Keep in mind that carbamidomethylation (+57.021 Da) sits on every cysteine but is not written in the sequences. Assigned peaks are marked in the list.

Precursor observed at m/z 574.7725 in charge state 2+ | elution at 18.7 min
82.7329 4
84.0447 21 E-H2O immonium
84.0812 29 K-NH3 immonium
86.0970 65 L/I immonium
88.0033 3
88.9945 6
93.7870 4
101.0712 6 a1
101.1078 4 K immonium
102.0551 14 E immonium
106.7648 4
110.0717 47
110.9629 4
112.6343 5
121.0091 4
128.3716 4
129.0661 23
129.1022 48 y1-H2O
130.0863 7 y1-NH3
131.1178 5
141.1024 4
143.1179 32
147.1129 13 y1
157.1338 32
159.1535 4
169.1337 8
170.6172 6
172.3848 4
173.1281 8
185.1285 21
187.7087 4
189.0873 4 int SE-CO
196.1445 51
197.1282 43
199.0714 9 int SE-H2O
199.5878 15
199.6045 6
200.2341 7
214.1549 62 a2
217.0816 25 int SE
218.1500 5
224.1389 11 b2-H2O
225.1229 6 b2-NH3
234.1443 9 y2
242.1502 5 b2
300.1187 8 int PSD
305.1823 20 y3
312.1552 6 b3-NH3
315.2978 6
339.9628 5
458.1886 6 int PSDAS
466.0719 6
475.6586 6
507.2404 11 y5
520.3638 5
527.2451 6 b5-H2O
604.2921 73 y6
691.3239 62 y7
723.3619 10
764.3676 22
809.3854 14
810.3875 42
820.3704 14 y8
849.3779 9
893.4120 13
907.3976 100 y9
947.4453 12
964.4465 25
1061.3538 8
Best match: QISESPSDASK - 99%
Modified residues: none | Molecular formula: C46H77N13O21 | Theoretical neutral mass: 1147.5357 Da | Precursor mass error: -4.6 ppm | Intensity explained: 54% | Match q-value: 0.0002 | Protein: Dolichyl-diphosphooligosaccharide--protein glycosyltransferase subunit 2 (G4LWX4) | Protein's organism: Schistosoma mansoni | Order not shown by the fragments: Q1-I2, S7-D8

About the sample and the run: Species sampled: Schistosoma mansoni. The sample: material: esophageal fragment; time: adult, 45 days after mouse infection. The sample was digested using trypsin.